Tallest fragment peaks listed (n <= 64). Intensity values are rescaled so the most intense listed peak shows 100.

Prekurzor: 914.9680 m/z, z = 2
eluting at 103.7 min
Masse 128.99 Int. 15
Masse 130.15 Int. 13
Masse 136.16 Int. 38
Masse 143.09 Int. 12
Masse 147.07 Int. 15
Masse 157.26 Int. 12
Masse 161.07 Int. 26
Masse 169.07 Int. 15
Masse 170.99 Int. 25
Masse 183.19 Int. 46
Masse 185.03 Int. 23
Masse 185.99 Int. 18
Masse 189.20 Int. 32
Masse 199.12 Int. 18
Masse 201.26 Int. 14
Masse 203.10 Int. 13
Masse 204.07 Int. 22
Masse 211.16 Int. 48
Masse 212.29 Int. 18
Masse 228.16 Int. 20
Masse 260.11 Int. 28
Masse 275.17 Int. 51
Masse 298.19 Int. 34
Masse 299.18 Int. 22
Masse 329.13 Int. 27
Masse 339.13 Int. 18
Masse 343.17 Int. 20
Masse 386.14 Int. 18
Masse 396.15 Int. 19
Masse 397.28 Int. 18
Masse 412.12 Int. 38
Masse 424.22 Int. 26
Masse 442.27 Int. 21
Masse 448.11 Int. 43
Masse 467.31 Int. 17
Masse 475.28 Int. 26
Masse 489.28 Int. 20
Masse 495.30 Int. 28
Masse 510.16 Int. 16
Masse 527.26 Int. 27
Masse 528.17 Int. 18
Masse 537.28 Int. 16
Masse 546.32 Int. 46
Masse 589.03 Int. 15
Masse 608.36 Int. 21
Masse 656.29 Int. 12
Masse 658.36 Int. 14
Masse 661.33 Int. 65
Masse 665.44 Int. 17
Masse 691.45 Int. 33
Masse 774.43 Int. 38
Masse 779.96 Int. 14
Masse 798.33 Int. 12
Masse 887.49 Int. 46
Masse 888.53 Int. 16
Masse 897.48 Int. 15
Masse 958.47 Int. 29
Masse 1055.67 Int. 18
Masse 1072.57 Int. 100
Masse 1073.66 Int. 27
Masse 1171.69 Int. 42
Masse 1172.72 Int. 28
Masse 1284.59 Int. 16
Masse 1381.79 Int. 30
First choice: TSGDSPIVNALIDAAEAGK
Probability correct: 0.99
Other contenders: none in contention
Monoisotopic mass: 1827.9214 Da | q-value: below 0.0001 | Protein's organism: Mycolicibacterium smegmatis
Ions assigned:
y1 147.07
a2 161.07
b2 189.20
y2 204.07
b3-H2O 228.16
y3 275.17
b4-H2O 343.17
y4-H2O 386.14
b5 448.11
y5 475.28
b6-H2O 527.26
y6 546.32
b7 658.36
y7 661.33
y14 2+ 691.45
y8 774.43
y9 887.49
y9 isotope 888.53
y10 958.47
y11 1072.57
y11 isotope 1073.66
y12 1171.69
y12 isotope 1172.72
y13 1284.59
y14 1381.79

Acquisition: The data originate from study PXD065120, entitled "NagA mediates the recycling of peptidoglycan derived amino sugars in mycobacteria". The material is from Mycolicibacterium smegmatis. Peptides were generated by digestion with trypsin. What were the spectra measured on? Orbitrap Fusion. Low-resolution MS/MS; allow 0.5 m/z on fragment masses.